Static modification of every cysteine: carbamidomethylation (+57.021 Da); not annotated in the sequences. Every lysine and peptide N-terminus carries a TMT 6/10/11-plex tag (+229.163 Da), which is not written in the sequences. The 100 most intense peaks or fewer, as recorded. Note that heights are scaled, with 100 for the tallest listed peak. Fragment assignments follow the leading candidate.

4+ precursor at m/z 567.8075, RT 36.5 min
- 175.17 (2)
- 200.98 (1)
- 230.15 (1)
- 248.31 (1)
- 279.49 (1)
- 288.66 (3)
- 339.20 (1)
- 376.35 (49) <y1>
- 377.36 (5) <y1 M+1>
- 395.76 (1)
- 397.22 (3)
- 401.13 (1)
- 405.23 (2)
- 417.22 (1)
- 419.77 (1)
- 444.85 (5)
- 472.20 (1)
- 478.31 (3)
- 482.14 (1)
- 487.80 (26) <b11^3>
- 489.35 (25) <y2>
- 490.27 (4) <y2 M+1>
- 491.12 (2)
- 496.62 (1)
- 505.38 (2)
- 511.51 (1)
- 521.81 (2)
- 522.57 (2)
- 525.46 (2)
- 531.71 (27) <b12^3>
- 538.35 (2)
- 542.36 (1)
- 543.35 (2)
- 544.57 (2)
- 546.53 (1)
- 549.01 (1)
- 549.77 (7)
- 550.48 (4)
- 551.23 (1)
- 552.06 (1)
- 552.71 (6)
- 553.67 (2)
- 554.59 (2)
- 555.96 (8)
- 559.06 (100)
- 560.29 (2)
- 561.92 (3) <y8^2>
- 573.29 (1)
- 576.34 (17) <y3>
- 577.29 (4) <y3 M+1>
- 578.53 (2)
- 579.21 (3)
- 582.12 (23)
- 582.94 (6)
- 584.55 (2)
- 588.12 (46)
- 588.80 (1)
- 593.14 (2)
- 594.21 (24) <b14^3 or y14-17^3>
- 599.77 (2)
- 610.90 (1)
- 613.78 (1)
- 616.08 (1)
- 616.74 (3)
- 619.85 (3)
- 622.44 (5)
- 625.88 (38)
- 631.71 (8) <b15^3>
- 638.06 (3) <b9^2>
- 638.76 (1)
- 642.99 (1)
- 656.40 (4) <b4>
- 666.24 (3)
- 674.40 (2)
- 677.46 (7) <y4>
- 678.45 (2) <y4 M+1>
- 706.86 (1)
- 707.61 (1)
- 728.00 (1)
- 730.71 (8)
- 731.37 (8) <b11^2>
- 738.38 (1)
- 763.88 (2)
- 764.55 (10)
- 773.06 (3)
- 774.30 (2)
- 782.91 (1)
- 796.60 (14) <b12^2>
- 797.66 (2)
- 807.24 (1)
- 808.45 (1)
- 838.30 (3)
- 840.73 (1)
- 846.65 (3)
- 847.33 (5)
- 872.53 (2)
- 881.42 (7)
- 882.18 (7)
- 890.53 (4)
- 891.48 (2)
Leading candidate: LEAIHTDHQGEMTSLK, probability 99%
PTMs: only the fixed ones | Molecular formula: C92[13C]8H164N24[15N]2O31S | Monoisotopic mass: 2267.1986 Da | Precursor error: +1.0 ppm | Share of listed intensity explained: 36% | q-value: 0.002 | Protein: CAP-Gly domain-containing linker protein 1 (Clip1, Q922J3) | Location: 512-527 | Protein's organism: Mus musculus | Observed mass: 2267.201 Da | Stretches of unproven order: L1-I4, H5-H8, G10-E11

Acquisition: Species in the dataset: Homo sapiens and Mus musculus. Sample conditions: material: sorted blood reticulocytes; method: TMT multiplexed, SPS-MS3 with FAIMS; fraction: BPRP fraction 04. Digestion enzyme: trypsin. The technique used to fragment the peptides was CID. Fragment tolerance: 0.5 m/z.